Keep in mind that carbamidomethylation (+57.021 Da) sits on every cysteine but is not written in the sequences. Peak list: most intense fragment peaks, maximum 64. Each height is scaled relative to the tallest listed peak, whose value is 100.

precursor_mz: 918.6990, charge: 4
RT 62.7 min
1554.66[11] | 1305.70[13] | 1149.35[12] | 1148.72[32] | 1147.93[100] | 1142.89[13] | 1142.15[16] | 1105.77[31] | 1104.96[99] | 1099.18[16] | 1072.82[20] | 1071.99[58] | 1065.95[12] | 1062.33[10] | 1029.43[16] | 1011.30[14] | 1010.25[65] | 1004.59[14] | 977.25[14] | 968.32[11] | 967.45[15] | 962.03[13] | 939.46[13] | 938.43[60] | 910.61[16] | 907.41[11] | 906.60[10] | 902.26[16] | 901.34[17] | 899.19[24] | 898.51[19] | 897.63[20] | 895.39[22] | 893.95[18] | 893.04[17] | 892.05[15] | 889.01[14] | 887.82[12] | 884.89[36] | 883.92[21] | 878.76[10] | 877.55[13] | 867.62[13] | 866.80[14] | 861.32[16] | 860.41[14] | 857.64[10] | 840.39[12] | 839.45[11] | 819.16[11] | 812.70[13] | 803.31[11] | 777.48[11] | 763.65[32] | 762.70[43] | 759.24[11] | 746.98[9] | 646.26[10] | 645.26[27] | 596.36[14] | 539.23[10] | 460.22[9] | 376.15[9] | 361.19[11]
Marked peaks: 361.19 y3 | 460.22 y4 | 645.26 y6 | 860.41 y8 | 889.01 y16^2+ | 892.05 b15^2+ | 1062.33 b18^2+ | 746.98 b19^3+ | 895.39 b23^3+ | 938.43 b24^3+ | 967.45 b25^3+ | 1010.25 b26^3+ | 1071.99 b28^3+ | 1104.96 b29^3+ | 1147.93 b30^3+ | 646.26 y6 13C
Putative IDs:
1. KPLNFHNLPEHVDQLLQVDSEDNESQGQVEGR, probable, 90%
Modifications: none
Chemical formula: C156H243N47O56
Monoisotopic mass: 3670.7612 Da
Matched intensity: 41%
Precursor neutral mass: 3670.767 Da
Residues whose order the peaks leave open: K1-L15, Q17-V18, S20-N23, G27-Q28, G31-R32

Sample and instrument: Protease used: trypsin. The experiment used CID for fragmentation. Fragment masses are of low resolution, good to about 0.5 m/z.